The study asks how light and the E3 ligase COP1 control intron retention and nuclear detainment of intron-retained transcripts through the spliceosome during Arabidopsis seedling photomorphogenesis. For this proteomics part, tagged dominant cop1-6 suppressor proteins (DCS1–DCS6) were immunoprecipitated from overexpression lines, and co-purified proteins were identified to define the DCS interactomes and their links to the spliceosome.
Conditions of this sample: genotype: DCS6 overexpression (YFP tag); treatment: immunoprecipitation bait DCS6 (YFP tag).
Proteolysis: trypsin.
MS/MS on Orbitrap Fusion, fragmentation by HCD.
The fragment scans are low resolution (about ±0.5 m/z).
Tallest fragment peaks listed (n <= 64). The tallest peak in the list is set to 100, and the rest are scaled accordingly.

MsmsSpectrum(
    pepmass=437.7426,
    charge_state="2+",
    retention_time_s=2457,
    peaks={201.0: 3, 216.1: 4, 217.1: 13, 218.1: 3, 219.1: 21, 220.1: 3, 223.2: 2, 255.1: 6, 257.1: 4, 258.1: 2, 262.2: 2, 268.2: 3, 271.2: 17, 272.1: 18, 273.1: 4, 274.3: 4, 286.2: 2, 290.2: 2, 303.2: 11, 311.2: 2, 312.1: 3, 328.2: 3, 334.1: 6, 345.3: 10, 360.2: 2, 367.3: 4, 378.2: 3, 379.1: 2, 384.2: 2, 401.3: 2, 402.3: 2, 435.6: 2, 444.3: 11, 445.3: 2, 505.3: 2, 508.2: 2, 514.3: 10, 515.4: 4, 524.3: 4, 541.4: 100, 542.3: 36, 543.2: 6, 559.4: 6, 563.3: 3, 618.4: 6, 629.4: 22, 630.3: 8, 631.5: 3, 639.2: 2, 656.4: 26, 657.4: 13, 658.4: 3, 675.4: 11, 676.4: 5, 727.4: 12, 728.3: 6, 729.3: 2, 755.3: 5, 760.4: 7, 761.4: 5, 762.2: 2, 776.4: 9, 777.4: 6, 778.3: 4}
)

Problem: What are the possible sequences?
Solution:
- FADPVAVR (prob. 99%)

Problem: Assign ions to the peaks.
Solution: 274.3: y2, 345.3: y3, 444.3: y4, 541.4: y5, 271.2: y5^2, 656.4: y6, 727.4: y7, 219.1: b2, 334.1: b3, 328.2: y3-NH3, 524.3: y5-NH3, 201.0: b2-H2O, 445.3: y4 isotope, 542.3: y5 isotope, 657.4: y6 isotope, 728.3: y7 isotope

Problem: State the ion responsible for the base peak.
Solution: That peak, m/z 541.4, is y5: the last 5 residues (PVAVR), charge 1+.